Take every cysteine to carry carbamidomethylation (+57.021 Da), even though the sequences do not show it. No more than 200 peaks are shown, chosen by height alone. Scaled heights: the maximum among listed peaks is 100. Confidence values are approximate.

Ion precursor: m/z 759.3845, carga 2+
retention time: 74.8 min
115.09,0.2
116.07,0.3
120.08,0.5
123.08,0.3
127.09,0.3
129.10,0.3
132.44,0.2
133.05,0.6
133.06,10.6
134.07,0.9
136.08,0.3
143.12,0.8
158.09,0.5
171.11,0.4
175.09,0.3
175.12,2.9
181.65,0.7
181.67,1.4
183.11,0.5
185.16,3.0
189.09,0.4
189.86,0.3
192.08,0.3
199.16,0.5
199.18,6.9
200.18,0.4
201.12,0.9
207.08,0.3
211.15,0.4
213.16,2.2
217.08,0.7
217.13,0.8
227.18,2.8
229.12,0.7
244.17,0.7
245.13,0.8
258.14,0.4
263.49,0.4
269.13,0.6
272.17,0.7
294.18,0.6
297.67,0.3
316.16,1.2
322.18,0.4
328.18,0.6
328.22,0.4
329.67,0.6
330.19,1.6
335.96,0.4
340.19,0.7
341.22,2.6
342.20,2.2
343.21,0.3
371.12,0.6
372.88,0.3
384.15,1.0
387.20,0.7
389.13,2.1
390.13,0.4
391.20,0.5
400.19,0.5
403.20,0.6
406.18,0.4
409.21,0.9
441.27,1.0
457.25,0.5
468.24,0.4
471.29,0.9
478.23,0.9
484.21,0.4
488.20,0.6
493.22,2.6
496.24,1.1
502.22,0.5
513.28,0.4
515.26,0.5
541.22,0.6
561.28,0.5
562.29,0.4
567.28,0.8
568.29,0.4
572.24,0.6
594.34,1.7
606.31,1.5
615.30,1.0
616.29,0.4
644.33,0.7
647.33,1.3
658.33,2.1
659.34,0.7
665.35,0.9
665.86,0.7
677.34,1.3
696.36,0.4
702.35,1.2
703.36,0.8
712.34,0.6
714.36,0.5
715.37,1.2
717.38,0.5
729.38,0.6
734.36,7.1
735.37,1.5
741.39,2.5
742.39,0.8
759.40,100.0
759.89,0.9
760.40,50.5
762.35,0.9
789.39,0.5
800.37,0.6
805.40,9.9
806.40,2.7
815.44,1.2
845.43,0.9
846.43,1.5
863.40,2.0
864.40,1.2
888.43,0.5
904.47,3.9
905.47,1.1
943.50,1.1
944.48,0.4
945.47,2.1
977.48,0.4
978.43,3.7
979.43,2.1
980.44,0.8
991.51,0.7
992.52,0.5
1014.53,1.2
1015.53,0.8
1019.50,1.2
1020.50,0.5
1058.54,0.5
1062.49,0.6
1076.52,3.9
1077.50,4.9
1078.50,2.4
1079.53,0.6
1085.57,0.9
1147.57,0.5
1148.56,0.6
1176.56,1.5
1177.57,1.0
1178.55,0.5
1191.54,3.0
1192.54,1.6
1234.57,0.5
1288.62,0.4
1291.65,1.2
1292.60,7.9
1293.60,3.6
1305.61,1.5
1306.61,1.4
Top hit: LVEVVDTDNNFPR, high
Modified residues: none | Molecular formula: C66H104N18O23 | Calculated monoisotopic mass: 1516.7522 Da | Precursor mass error: +1.5 ppm | Share of listed intensity explained: 11% | Backbone bonds with an ion: 9 of 12 | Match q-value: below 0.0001 | Neutral mass: 1516.754 Da
Peak identities:
120.08 imm(F)
158.09 y1-NH3
175.12 y1
185.16 a2
213.16 b2
272.17 y2
342.20 b3
343.21 b3 13C
441.27 b4
647.33 y5
762.35 y6
863.40 y7
864.40 y7 13C
978.43 y8
979.43 y8 13C
980.44 y8 13C2
1077.50 y9
1078.50 y9 13C
1176.56 y10
1177.57 y10 13C
1305.61 y11
1306.61 y11 13C

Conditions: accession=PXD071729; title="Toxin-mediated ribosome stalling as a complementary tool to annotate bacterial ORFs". Source species: Mycobacterium tuberculosis H37Rv. The sample was digested using trypsin. Instrument | Orbitrap Eclipse.